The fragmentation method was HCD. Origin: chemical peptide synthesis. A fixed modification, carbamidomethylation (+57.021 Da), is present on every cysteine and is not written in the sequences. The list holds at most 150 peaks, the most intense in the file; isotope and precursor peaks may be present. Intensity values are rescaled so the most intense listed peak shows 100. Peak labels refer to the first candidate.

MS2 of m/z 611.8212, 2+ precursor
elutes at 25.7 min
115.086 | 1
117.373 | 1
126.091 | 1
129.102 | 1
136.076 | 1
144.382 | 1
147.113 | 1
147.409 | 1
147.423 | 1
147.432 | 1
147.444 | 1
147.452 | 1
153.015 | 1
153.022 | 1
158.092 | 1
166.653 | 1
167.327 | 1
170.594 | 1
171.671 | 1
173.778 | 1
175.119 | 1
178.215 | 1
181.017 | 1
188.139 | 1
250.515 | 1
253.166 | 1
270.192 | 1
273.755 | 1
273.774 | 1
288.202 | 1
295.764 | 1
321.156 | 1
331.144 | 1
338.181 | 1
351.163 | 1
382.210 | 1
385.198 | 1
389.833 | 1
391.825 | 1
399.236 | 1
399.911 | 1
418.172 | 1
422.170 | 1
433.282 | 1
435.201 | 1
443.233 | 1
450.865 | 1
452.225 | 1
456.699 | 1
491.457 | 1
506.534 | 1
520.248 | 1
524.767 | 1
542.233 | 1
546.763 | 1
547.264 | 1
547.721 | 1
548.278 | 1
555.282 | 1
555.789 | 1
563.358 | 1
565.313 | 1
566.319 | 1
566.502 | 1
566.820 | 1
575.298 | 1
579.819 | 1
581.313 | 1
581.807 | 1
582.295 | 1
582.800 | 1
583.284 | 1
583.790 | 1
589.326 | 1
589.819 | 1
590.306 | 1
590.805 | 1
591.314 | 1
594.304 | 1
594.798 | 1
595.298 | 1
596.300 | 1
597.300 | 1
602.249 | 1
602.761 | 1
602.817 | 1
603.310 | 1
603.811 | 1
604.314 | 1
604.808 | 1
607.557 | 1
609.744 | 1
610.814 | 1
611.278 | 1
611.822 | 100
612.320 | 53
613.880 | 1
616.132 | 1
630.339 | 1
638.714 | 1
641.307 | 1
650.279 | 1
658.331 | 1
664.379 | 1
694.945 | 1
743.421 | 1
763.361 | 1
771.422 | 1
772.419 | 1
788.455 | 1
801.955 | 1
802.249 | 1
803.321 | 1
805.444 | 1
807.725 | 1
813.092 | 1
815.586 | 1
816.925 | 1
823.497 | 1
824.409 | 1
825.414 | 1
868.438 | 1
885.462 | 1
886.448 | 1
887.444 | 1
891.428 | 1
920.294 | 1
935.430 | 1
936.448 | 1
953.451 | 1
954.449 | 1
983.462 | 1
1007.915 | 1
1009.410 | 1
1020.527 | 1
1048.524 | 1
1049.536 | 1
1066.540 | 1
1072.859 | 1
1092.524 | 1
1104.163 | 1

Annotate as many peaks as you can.
136.076 [Imm-Y], 158.092 [y(1)-NH3], 175.119 [y(1)], 253.166 [b(2)-NH3], 270.192 [b(2)], 321.156 [y(2)-NH3], 338.181 [y(2)], 382.210 [b(3)-NH3], 399.236 [b(3)], 435.201 [y(3)-NH3], 443.233 [b(7)²⁺], 452.225 [y(3)], 524.767 [b(8)²⁺], 546.763 [y(8)-NH3²⁺], 547.264 [y(8)-NH3²⁺ 13C], 548.278 [y(4)-NH3], 555.282 [y(8)²⁺], 565.313 [y(4)], 602.817 [precursor-H2O²⁺], 603.310 [precursor-NH3²⁺], 603.811 [precursor-NH3²⁺ 13C], 604.314 [precursor-NH3²⁺ 13C2], 611.822 [precursor²⁺], 612.320 [precursor²⁺ 13C], 630.339 [a(5)], 641.307 [b(5)-NH3], 658.331 [b(5)], 664.379 [y(5)], 743.421 [a(6)], 771.422 [b(6)], 772.419 [b(6) 13C], 824.409 [y(6)], 825.414 [y(6) 13C], 868.438 [b(7)-NH3], 885.462 [b(7)], 953.451 [y(7)], 954.449 [y(7) 13C], 1020.527 [a(8)], 1048.524 [b(8)], 1049.536 [b(8) 13C], 1092.524 [y(8)-NH3]

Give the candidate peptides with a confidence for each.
{"IRECVLNYR": 0.99}

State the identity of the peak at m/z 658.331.
The peak at m/z 658.331 is b(5): the first 5 residues (IRECV), charge 1+.

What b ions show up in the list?
b2, b3, b5, b6, b7 and b8.

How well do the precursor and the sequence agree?
Referenced to the computed m/z of 611.8217, the error is -0.8 ppm.

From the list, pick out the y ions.
y1, y2, y3, y4, y5, y6, y7 and y8.